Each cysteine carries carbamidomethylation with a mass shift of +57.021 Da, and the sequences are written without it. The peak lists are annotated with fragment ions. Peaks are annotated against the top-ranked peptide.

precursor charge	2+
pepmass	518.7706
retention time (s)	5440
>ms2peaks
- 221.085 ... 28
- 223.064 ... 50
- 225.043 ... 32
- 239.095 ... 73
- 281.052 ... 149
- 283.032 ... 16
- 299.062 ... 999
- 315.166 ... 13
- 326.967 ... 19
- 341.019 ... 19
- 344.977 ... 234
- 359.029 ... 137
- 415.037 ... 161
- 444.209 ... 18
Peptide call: no reliable match

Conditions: The biological material was derived from Homo sapiens. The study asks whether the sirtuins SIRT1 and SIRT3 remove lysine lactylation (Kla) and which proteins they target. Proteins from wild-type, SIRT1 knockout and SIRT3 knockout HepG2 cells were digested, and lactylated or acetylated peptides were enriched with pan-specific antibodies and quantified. The peptides result from digestion with trypsin. Acquired on Q Exactive HF with HCD.